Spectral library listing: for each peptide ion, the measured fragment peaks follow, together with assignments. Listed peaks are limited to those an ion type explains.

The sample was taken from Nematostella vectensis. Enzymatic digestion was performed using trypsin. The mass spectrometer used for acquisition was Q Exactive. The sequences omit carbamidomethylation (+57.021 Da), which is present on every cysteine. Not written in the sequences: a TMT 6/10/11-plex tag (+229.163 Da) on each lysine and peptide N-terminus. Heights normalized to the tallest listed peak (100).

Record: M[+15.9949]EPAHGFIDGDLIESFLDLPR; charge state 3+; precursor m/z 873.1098
110.071/86 [imm H]
120.081/11 [imm F]
175.118/19 [y1]
177.102/4 [internal GF-28]
195.087/9 [internal HG]
205.096/4 [internal GF]
230.169/7 [tag ion]
255.144/17 [y2-17]
272.171/25 [y2]
288.082/4 [internal DGD]
342.155/4 [internal HGF]
376.185/3 [internal FID]
385.254/68 [y3]
401.165/7 [internal IDGD]
442.249/14 [b2-64]
500.281/9 [y4]
506.247/12 [b2]
539.301/4 [b3-64]
610.337/32 [b4-64]
613.365/6 [y5]
646.341/8 [a4]
674.336/39 [b4]
747.396/41 [b5-64]
760.432/9 [y6]
783.399/30 [a5]
804.418/62 [b6-64]
811.395/53 [b5]
840.421/6 [a6]
847.464/27 [y7]
868.416/100 [b6]
951.485/26 [b7-64]
958.496/5 [y8-18]
976.506/39 [y8]
987.489/35 [a7]
1015.484/32 [b7]
1064.570/6 [b8-64]
1089.589/25 [y9]
1100.573/7 [a8]
1128.567/7 [b8]
1179.595/19 [b9-64]
1202.674/21 [y10]
1236.621/4 [b10-64]
1243.594/14 [b9]
1300.618/4 [b10]
1317.700/5 [y11]
1351.643/46 [b11-64]
1374.722/21 [y12]
1397.634/4 [b11-18]
1415.642/45 [b11]
1464.727/8 [b12-64]
1489.747/21 [y13]
1500.729/3 [a12]
1528.724/8 [b12]
1602.831/8 [y14]
1806.923/4 [y16]
Reliability: high

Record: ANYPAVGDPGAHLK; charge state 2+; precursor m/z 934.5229
110.071/21 [imm H]
136.075/5 [imm Y]
169.096/5 [internal PA]
230.169/73 [tag ion]
273.211/10 [a1]
301.206/20 [b1]
363.176/6 [internal PGAH]
376.274/47 [y1]
387.254/5 [a2]
415.248/47 [b2]
440.212/6 [internal PAVGD]
476.259/5 [internal PGAHL]
489.358/23 [y2]
550.317/37 [a3]
578.311/45 [b3]
626.416/16 [y3]
697.453/5 [y4]
746.401/12 [b5]
817.475/5 [a6]
845.467/10 [b6]
851.526/100 [y6]
1000.492/5 [b8-17]
1017.517/40 [b8]
1023.575/6 [y8]
1290.732/12 [y11]
Reliability: high

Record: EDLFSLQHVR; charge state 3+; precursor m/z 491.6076
101.071/8 [imm Q]
110.071/17 [imm H]
112.087/1 [imm R-17]
120.081/100 [imm F]
173.128/8 [internal SL-28]
175.118/26 [y1]
201.123/2 [internal SL]
209.139/4 [internal HV-28]
217.096/2 [internal FS-18]
230.169/9 [tag ion]
235.107/2 [internal FS]
237.134/5 [internal HV]
257.160/2 [y2-17]
266.123/2 [internal QH]
274.186/11 [y2]
326.697/2 [y5^2+]
331.217/1 [a1]
359.212/4 [b1]
365.193/2 [internal QHV]
379.207/2 [internal LQH]
393.233/1 [y3-18]
394.214/4 [y3-17]
411.245/31 [y3]
466.240/2 [internal SLQH]
474.238/70 [b2]
521.292/10 [y4-18]
522.276/10 [y4-17]
539.303/27 [y4]
559.327/6 [a3]
587.322/49 [b3]
635.360/2 [y5-17]
652.386/15 [y5]
706.394/5 [a4]
721.407/2 [y6-18]
734.389/18 [b4]
739.418/25 [y6]
793.428/4 [a5]
803.411/14 [b5-18]
821.420/14 [b5]
886.486/4 [y7]
916.496/2 [b6-18]
934.506/2 [b6]
1062.562/2 [b7]
Reliability: high

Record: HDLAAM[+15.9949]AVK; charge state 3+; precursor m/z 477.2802
110.071/2 [imm H]
184.117/2 [b1^2+]
191.084/8 [internal AM[+15.9949]-28]
219.079/11 [internal AM[+15.9949]]
230.169/20 [tag ion]
290.116/4 [internal AAM[+15.9949]]
318.147/2 [internal M[+15.9949]AV]
339.233/2 [a1]
359.247/2 [y1-17]
367.228/8 [b1]
376.274/72 [y1]
475.342/45 [y2]
482.254/72 [b2]
528.369/1 [y3-18]
546.379/50 [y3]
567.343/39 [a3]
595.338/76 [b3]
629.416/20 [y4-64]
638.380/8 [a4]
648.363/3 [b4-18]
666.374/100 [b4]
693.414/5 [y4]
700.453/10 [y5-64]
709.416/5 [a5]
719.400/2 [b5-18]
737.411/56 [b5]
764.453/2 [y5]
771.489/2 [y6-64]
820.448/6 [b6-64]
884.447/10 [b6]
891.485/2 [b7-64]
Reliability: high

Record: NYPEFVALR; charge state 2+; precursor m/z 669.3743
102.055/6 [imm E]
112.087/11 [imm R-17]
120.081/60 [imm F]
136.075/15 [imm Y]
158.092/19 [y1-17]
175.118/100 [y1]
185.128/9 [internal AL]
227.102/10 [internal PE]
230.170/83 [tag ion]
271.175/12 [y2-17]
288.202/5 [y2]
316.217/14 [a1]
342.211/6 [y3-17]
344.212/57 [b1]
359.240/5 [y3]
374.170/12 [internal PEF]
473.236/7 [internal PEFV]
479.280/21 [a2]
507.275/34 [b2]
544.274/5 [internal PEFVA]
605.375/16 [y5]
705.376/5 [a4]
733.369/32 [b4]
831.469/20 [y7]
852.445/5 [a5]
880.437/22 [b5]
994.536/6 [y8]
1050.543/9 [b7]
Reliability: high